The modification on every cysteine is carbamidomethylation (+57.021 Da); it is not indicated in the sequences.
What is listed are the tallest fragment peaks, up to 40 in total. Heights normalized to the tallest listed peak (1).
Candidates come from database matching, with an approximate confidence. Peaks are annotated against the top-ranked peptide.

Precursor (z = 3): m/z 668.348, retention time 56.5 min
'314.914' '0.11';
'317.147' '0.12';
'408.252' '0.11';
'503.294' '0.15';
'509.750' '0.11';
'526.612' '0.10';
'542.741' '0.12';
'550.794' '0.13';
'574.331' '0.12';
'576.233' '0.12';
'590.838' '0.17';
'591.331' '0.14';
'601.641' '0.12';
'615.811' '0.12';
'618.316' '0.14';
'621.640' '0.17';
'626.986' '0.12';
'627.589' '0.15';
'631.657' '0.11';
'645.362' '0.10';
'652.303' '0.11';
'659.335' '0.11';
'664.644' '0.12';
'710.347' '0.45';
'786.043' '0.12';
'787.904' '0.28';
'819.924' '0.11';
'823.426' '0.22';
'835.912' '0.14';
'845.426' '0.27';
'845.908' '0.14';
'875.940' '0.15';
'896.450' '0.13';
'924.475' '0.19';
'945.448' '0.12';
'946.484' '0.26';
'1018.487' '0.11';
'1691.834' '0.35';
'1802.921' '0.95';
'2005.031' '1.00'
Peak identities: y4 = 503.29, y5 = 574.33, y9 = 1018.49, y9 2+ = 509.75, y14 2+ = 787.90, y15 2+ = 845.43, y16 = 1802.92, y16 3+ = 601.64, b10 2+ = 550.79
Call: ISLDSLDKIDEAEAAEKR
Chance of being right: 0.90
Monoisotopic mass: 2002.0219 Da
Explained intensity: 28%
Bonds covered: 7 of 17
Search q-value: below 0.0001
Protein match: histidine kinase (Fjoh_0793, A5FLT9)
Residues: 488-505
Taxon: Flavobacterium johnsoniae
Precursor neutral mass: 2002.022 Da
Stretches of unproven order: I1-S2, S5-I9, E11-E13, A15-R18

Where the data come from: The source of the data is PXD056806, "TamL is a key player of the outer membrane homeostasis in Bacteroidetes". The sample is from Flavobacterium johnsoniae. Conditions of this sample: medium: CYE medium. Enzymatic digestion was performed using trypsin. Data were collected on timsTOF Pro.